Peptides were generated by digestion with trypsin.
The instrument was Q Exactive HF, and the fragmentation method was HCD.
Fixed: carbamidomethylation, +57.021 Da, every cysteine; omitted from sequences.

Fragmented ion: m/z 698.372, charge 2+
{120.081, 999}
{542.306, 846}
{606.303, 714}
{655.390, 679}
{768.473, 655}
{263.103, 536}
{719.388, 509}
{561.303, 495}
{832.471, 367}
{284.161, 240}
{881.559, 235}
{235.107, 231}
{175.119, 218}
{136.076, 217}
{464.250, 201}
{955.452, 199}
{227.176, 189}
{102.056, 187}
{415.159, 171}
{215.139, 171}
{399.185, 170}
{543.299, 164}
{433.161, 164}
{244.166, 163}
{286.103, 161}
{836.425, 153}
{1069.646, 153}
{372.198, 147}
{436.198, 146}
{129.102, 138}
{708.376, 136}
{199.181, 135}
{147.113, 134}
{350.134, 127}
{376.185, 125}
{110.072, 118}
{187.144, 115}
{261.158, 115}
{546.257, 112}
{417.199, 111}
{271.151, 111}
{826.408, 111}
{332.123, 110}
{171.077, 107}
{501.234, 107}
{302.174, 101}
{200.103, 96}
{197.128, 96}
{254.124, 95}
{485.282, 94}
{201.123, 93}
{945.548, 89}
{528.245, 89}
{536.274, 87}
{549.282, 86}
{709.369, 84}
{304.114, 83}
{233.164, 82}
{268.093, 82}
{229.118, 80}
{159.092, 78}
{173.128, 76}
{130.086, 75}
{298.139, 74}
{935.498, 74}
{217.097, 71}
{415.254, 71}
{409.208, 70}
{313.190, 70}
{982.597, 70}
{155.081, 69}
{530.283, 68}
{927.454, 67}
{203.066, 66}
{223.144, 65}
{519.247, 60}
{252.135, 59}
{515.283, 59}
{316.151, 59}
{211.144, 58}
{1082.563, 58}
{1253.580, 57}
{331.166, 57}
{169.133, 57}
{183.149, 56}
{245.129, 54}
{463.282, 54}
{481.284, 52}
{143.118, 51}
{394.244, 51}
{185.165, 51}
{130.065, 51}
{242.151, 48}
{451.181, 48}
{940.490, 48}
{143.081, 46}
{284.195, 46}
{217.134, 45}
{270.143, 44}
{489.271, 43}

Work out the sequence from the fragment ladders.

The 2+ precursor ion, m/z 698.372, has neutral mass 1394.729 Da.

From the C-terminus, the y series, with water plus one proton (19.018) as its origin:
y1 175.119: +156.101 = R
y3 436.198: +261.079 = perhaps C(+57.02) + T, or M(+15.99) + N (order unknown)
y4 549.282: +113.084 = L/I
y5 606.303: +57.021 = G
y6 719.388: +113.085 = L/I
y7 832.471: +113.083 = L/I
y8 945.548: +113.077 = L/I
Mass difference, last y ion to MH+: 450.19 = unidentified residues

b ladder from the N-terminus, baseline proton = 1.007:
b2 263.103: +262.096 = perhaps D + F, or M + M (order unknown)
b3 350.134: +87.031 = S
b4 451.181: +101.047 = T

That gives <gap 262.096>STLLLGL<gap 261.079>R; these steps do not settle the rest. Any L could be I.

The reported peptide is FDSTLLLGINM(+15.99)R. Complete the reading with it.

Gap 262.096 -> FD (262.095)
Gap 261.079 -> NM(+15.99) (261.078)
The peptide's calculated mass is 1394.723 Da.

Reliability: near certain, 99%
Assigned peaks: 120.081 -> immonium F | 175.119 -> y1 | 235.107 -> a2 | 263.103 -> b2 | 284.195 -> LLG internal | 286.103 -> DST-H2O internal | 304.114 -> DST internal | 332.123 -> b3-H2O | 350.134 -> b3 | 372.198 -> y3-CH4SO | 415.254 -> STLL internal | 417.199 -> DSTL internal | 436.198 -> y3 | 451.181 -> b4 | 485.282 -> y4-CH4SO | 542.306 -> y5-CH4SO | 546.257 -> b5-H2O | 549.282 -> y4 | 606.303 -> y5 | 655.390 -> y6-CH4SO | 719.388 -> y6 | 768.473 -> y7-CH4SO | 832.471 -> y7 | 881.559 -> y8-CH4SO | 945.548 -> y8
Probably co-isolated: AGALFVGSEGAIFR (2+), giving 200.103 -> b3 | 313.190 -> b4 | 836.425 -> y8 | 935.498 -> y9 | 1082.563 -> y10